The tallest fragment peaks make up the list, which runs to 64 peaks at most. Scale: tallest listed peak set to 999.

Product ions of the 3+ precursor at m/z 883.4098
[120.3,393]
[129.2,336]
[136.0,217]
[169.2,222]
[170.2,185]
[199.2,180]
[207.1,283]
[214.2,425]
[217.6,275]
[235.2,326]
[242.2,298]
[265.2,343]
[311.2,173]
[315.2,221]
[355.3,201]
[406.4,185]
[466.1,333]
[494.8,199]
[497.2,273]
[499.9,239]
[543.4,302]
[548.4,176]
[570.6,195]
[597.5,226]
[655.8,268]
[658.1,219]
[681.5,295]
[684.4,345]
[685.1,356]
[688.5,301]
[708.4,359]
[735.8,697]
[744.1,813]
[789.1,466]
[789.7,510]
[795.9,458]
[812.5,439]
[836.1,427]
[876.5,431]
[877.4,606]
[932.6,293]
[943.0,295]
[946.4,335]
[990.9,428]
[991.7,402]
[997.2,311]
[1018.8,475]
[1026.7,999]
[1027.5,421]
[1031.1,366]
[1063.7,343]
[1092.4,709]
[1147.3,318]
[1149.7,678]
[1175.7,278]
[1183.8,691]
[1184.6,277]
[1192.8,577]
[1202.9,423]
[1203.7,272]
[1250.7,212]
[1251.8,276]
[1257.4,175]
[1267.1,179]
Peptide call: KEKEPAEGNESSEAPSPVNAMNSFV
Probability: 90%
Modified residues: none | Molecular formula: C111H174N30O43S | Share of listed intensity explained: 30% | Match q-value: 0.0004 | Protein match: Neuronal cell adhesion molecule (Nrcam, Q810U4) | Residues: 1232-1256 | Observed mass: 2647.208 Da
Ion assignments:
[120.3,393] "imm. F"
[129.2,336] "?"
[136.0,217] "?"
[169.2,222] "?"
[170.2,185] "?"
[199.2,180] "?"
[207.1,283] "?"
[214.2,425] "?"
[217.6,275] "?"
[235.2,326] "?"
[242.2,298] "?"
[265.2,343] "y2"
[311.2,173] "?"
[315.2,221] "?"
[355.3,201] "?"
[406.4,185] "?"
[466.1,333] "y4"
[494.8,199] "?"
[497.2,273] "b4-18"
[499.9,239] "?"
[543.4,302] "?"
[548.4,176] "?"
[570.6,195] "?"
[597.5,226] "?"
[655.8,268] "?"
[658.1,219] "?"
[681.5,295] "?"
[684.4,345] "?"
[685.1,356] "?"
[688.5,301] "?"
[708.4,359] "b13^2"
[735.8,697] "?"
[744.1,813] "b14^2"
[789.1,466] "?"
[789.7,510] "?"
[795.9,458] "?"
[812.5,439] "b7"
[836.1,427] "b16^2"
[876.5,431] "?"
[877.4,606] "p-18^3"
[932.6,293] "?"
[943.0,295] "?"
[946.4,335] "?"
[990.9,428] "b19^2"
[991.7,402] "?"
[997.2,311] "?"
[1018.8,475] "?"
[1026.7,999] "b20^2"
[1027.5,421] "?"
[1031.1,366] "?"
[1063.7,343] "?"
[1092.4,709] "b21^2"
[1147.3,318] "?"
[1149.7,678] "?"
[1175.7,278] "?"
[1183.8,691] "?"
[1184.6,277] "?"
[1192.8,577] "b23^2"
[1202.9,423] "?"
[1203.7,272] "?"
[1250.7,212] "?"
[1251.8,276] "y24-18^2"
[1257.4,175] "?"
[1267.1,179] "?"

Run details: Sample origin: Mus musculus. Sample conditions: strain: Swiss; material: brain synaptic membrane fraction; time: postnatal day 15; extract: immunoprecipitation, on-bead tryptic digest. The sample was digested using trypsin. Acquisition: HCD on Orbitrap Fusion Lumos. Fragment m/z values are accurate only to about 0.5.